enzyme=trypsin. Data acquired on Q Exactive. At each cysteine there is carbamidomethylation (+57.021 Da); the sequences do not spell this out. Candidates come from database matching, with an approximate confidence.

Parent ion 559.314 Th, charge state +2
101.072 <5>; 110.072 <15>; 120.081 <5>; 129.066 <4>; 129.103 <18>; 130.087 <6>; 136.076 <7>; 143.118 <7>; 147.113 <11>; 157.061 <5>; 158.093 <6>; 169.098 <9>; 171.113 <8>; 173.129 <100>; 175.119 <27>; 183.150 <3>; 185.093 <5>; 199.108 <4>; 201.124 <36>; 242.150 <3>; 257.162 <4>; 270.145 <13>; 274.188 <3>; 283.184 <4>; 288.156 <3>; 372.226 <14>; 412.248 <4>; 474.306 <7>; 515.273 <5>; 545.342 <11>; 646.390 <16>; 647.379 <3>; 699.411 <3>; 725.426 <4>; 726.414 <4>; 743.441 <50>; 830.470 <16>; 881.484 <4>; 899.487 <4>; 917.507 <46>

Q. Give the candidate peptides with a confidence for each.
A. SLSSPTATVVR - 99%

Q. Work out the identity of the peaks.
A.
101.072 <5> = unassigned; 110.072 <15> = unassigned; 120.081 <5> = unassigned; 129.066 <4> = unassigned; 129.103 <18> = unassigned; 130.087 <6> = unassigned; 136.076 <7> = unassigned; 143.118 <7> = unassigned; 147.113 <11> = unassigned; 157.061 <5> = unassigned; 158.093 <6> = y1-NH3; 169.098 <9> = unassigned; 171.113 <8> = PT-CO internal; 173.129 <100> = a2; 175.119 <27> = y1; 183.150 <3> = unassigned; 185.093 <5> = SP internal; 199.108 <4> = PT internal; 201.124 <36> = b2; 242.150 <3> = unassigned; 257.162 <4> = y2-NH3; 270.145 <13> = b3-H2O; 274.188 <3> = y2; 283.184 <4> = unassigned; 288.156 <3> = b3; 372.226 <14> = y7²⁺; 412.248 <4> = unassigned; 474.306 <7> = y4; 515.273 <5> = unassigned; 545.342 <11> = y5; 646.390 <16> = y6; 647.379 <3> = unassigned; 699.411 <3> = unassigned; 725.426 <4> = y7-H2O; 726.414 <4> = y7-NH3; 743.441 <50> = y7; 830.470 <16> = y8; 881.484 <4> = unassigned; 899.487 <4> = unassigned; 917.507 <46> = y9